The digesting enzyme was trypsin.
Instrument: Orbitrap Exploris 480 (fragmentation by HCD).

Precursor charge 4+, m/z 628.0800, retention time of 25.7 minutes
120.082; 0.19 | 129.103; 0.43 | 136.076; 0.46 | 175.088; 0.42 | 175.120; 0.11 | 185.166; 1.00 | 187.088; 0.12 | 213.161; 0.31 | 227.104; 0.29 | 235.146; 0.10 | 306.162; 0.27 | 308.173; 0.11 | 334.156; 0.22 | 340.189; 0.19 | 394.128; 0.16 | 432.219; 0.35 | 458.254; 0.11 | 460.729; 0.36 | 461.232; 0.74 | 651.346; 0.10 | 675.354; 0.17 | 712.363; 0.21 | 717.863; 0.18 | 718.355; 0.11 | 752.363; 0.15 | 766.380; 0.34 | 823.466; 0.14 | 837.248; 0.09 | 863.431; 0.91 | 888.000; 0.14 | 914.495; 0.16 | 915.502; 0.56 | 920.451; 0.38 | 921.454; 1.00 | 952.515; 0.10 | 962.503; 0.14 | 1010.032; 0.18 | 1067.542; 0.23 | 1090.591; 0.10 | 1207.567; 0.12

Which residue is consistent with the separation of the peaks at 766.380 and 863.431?
Measured gap 97.051 versus residue mass 97.053: a match to proline (P).

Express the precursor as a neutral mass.
Multiplying (m/z − 1.00728) by 4 gives a neutral mass of 2508.291 Da.

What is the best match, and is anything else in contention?
IVYDDEEGGTKLVKVPDEIAYR 99%

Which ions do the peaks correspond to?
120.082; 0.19 unassigned | 129.103; 0.43 unassigned | 136.076; 0.46 imm. Y | 175.088; 0.42 unassigned | 175.120; 0.11 y1 | 185.166; 1.00 a2 | 187.088; 0.12 unassigned | 213.161; 0.31 b2 | 227.104; 0.29 unassigned | 235.146; 0.10 unassigned | 306.162; 0.27 unassigned | 308.173; 0.11 unassigned | 334.156; 0.22 unassigned | 340.189; 0.19 unassigned | 394.128; 0.16 int. YDD | 432.219; 0.35 y7++ | 458.254; 0.11 unassigned | 460.729; 0.36 unassigned | 461.232; 0.74 unassigned | 651.346; 0.10 y5 | 675.354; 0.17 unassigned | 712.363; 0.21 unassigned | 717.863; 0.18 unassigned | 718.355; 0.11 unassigned | 752.363; 0.15 unassigned | 766.380; 0.34 y6 | 823.466; 0.14 y15++ | 837.248; 0.09 unassigned | 863.431; 0.91 y7 | 888.000; 0.14 y16++ | 914.495; 0.16 unassigned | 915.502; 0.56 unassigned | 920.451; 0.38 unassigned | 921.454; 1.00 unassigned | 952.515; 0.10 y17++ | 962.503; 0.14 y8 | 1010.032; 0.18 y18++ | 1067.542; 0.23 y19++ | 1090.591; 0.10 y9 | 1207.567; 0.12 b11